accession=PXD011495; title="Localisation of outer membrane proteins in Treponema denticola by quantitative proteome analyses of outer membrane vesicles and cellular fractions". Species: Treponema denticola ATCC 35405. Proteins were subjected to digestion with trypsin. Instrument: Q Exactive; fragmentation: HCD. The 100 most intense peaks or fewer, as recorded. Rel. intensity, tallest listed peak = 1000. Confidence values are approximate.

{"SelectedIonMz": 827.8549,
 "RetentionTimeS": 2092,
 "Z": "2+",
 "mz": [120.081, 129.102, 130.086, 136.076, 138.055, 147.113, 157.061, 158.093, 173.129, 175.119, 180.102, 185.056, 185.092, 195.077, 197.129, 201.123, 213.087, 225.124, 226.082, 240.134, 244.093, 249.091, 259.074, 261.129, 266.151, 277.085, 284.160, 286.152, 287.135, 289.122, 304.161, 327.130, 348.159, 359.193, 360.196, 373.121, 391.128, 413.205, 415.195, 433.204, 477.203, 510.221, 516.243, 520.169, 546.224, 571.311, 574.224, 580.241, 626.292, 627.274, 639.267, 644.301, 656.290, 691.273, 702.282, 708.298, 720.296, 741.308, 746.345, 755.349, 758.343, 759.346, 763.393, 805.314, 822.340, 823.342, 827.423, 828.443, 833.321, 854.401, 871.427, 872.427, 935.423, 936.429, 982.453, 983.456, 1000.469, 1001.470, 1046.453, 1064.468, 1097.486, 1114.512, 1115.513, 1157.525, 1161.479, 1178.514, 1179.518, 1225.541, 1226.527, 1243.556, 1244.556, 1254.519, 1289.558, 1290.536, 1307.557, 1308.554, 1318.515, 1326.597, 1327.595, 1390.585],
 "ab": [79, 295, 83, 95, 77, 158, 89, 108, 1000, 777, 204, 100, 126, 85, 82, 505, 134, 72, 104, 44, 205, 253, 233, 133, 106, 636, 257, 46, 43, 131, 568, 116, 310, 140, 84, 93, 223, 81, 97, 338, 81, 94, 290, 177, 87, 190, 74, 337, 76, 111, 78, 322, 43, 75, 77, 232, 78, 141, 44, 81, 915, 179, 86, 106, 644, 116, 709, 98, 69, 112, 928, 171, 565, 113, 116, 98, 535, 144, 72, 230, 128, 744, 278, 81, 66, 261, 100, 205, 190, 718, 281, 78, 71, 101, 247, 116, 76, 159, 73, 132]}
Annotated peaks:
- y1, 175.119
- y2, 304.161
- y3, 433.204
- y4, 580.241
- y5, 708.298
- y6, 822.340
- y7, 935.423
- y8, 1064.468
- y9, 1178.514
- y10, 1307.557
- b2, 201.123
- b3, 348.159
- b4, 477.203
- y1-NH3, 158.093
- y2-H2O, 286.152
- y2-NH3, 287.135
- y3-H2O, 415.195
- y4-CH4SO, 516.243
- y5-CH4SO, 644.301
- y5-NH3, 691.273
- y6-CH4SO, 758.343
- y6-NH3, 805.314
- y7-CH4SO, 871.427
- y8-CH4SO, 1000.469
- y8-H2O, 1046.453
- y9-CH4SO, 1114.512
- y9-NH3, 1161.479
- y10-CH4SO, 1243.556
- y10-NH3, 1290.536
- y11-CH4SO, 1390.585
- b3-CH4SO, 284.160
- b4-CH4SO, 413.205
- b5-NH3, 574.224
- b6-CH4SO, 656.290
- b6-H2O, 702.282
- a2, 173.129
- internal M[+15.9949]EN, 391.128
- internal M[+15.9949]ENE, 520.169
- y6-CH4SO isotope, 759.346
- y6 isotope, 823.342
- y7-CH4SO isotope, 872.427
- y7 isotope, 936.429
- y8-CH4SO isotope, 1001.470
- y9-CH4SO isotope, 1115.513
- y9 isotope, 1179.518
- y10-CH4SO isotope, 1244.556
- y10 isotope, 1308.554
Top hit: SLM[+15.9949]ENELNQM[+15.9949]EER (very high)
Mods: oxidation on M3 and oxidation on M10
Mass error: -1.3 ppm
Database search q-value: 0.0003
Measured neutral mass: 1653.695 Da